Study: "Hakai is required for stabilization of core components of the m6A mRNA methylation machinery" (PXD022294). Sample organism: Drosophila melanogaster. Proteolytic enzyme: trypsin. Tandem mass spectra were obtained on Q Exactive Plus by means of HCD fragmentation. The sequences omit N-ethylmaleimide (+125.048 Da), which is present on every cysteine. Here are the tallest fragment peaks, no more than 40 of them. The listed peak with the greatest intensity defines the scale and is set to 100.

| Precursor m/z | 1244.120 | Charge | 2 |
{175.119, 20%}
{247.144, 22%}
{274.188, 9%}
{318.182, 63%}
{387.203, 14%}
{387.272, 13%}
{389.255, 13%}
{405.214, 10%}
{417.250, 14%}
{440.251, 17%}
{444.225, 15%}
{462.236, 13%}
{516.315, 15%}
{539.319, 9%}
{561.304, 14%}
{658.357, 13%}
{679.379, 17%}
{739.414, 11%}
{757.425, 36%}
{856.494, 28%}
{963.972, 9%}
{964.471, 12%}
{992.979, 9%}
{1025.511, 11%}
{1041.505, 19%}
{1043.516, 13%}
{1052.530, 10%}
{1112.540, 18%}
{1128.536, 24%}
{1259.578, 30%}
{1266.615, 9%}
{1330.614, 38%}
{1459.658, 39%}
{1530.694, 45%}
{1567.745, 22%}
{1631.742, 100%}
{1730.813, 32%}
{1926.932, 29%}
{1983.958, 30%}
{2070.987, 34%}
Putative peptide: VFAVSGPVVTAEAMSGSAM(ox)YELVR
Confidence: 0.65
Other contenders: VFAVSGPVVTAEAM(ox)SGSAMYELVR 0.30
Observed mass: 2486.225 Da
Peak labels (top candidate): 175.119 (y1), 247.144 (b2), 274.188 (y2), 318.182 (b3), 387.272 (y3), 389.255 (a4), 405.214 (int. FAVS), 417.250 (b4), 516.315 (y4), 561.304 (b6), 658.357 (b7), 679.379 (y5), 739.414 (b8-H2O), 757.425 (b8), 856.494 (b9), 963.972 (y18^2+), 964.471 (y18^2+ isotope), 1041.505 (y9), 1112.540 (y22-NH3^2+), 1128.536 (y10), 1259.578 (y11), 1266.615 (y12-CH4SO), 1330.614 (y12), 1459.658 (y13), 1530.694 (y14), 1567.745 (y15-CH4SO), 1631.742 (y15), 1730.813 (y16), 1926.932 (y18), 1983.958 (y19), 2070.987 (y20)